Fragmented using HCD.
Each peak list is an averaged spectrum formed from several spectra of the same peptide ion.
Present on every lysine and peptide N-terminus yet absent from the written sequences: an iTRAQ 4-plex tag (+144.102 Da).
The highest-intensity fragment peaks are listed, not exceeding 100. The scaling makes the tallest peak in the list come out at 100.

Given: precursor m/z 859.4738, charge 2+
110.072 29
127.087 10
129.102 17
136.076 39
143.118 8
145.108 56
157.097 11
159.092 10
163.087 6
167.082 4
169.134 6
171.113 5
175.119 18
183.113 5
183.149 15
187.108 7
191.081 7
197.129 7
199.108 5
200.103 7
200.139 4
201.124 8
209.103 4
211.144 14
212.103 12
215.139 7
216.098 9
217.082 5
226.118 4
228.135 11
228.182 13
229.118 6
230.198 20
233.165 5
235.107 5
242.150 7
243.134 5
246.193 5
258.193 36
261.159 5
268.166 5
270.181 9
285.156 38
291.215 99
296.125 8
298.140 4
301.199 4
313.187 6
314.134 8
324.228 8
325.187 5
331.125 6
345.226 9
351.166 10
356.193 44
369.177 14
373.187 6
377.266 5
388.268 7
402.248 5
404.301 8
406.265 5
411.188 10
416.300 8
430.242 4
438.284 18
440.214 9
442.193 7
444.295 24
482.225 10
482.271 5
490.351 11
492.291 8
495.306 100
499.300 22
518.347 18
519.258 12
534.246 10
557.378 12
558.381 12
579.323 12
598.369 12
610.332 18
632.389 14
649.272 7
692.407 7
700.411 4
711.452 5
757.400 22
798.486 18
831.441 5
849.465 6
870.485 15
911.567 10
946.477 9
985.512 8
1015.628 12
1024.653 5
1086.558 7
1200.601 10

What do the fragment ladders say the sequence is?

The 2+ precursor at m/z 859.4738 corresponds to a neutral mass of 1716.933 Da.

Stepping through the y ions from the C-terminus, beginning from water plus a proton (19.018):
y1 291.215: +272.197 = K(+144.10)
y2 438.284: +147.069 = F
y3 495.306: +57.022 = G
y4 610.332: +115.026 = D
y5 757.400: +147.068 = F
y6 870.485: +113.085 = L/I
y7 985.512: +115.027 = D
y8 1086.558: +101.046 = T
y9 1200.601: +114.043 = N
The gap from the last y ion to the whole peptide (MH+) is 517.34, which corresponds to a gap, perhaps K(+144.10) + T, after taking off the terminal +144.10

b fragments, read from the N-terminus, starting with one proton (1.007):
b1 258.193: +257.186 = L/I with the terminal +144.10
b3 518.347: +260.154 = a gap, perhaps F + L/I
b4 632.389: +114.042 = N

Sequence with mass gaps: L[260.154]NTDLFDGFK. Mass does not tell L from I, so L stands for either.

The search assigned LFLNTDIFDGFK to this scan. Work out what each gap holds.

The gap of 260.154 is FL, calculated 260.152.
Peptide mass: 1716.933 Da (calculated).

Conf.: secure, 99%
What each peak is:
- intact tag, 145.108
- a1+, 230.198
- b1+, 258.193
- y1+, 291.215
- int. NTD, 331.125
- a2+, 377.266
- y2+, 438.284
- a3+, 490.351
- y3+, 495.306
- b3+, 518.347
- y4+, 610.332
- b4+, 632.389
- y5+, 757.400
- b6-NH3+, 831.441
- y6+, 870.485
- y7+, 985.512
- y8+, 1086.558
- y9+, 1200.601